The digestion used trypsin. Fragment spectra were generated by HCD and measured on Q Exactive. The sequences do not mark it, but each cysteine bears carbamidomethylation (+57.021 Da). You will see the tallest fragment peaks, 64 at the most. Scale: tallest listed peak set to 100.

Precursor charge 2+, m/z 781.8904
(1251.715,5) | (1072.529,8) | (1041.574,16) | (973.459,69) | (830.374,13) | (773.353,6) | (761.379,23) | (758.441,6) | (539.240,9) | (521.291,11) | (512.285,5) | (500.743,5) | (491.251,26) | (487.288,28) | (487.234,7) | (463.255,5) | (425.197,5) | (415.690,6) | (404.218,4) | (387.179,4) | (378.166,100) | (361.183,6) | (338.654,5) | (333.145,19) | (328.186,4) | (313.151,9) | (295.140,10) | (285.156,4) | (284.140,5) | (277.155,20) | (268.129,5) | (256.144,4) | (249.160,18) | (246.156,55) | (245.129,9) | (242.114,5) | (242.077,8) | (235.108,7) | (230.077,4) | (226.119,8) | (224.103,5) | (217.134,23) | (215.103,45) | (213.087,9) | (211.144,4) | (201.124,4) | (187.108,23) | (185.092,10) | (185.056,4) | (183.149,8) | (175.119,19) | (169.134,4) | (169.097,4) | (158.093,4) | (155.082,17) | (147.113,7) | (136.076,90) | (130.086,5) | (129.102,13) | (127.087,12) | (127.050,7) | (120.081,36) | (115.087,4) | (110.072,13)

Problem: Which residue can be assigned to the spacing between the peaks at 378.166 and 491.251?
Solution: Delta = 113.085; match: leucine or isoleucine (L/I) (residue mass 113.084).

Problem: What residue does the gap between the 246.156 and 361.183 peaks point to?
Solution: Observed 115.027, residue mass 115.027, matched to aspartate (D).

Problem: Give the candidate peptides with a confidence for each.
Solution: DVYLVPDASLEDAR
Certainty: high, 99%
Could also be: none

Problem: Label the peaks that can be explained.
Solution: y1 at 175.12; y2 at 246.16; y3 at 361.18; y7 at 761.38; y9 at 973.46; y9++ at 487.23; y10 at 1072.53; b2 at 215.10; b3 at 378.17; b4 at 491.25; y1-NH3 at 158.09; a2 at 187.11; a4 at 463.26; int. PD-CO at 185.09; int. SL at 201.12; int. PD at 213.09; int. YL-CO at 249.16; int. YL at 277.16; imm(Y) at 136.08
Likely co-fragmented peptide: GPASPLPWTGLPGSVK (2+), giving y1 at 147.11; b2 at 155.08; b3 at 226.12; b4 at 313.15; y5 at 487.29; y8 at 758.44; y10 at 1041.57; y12 at 1251.72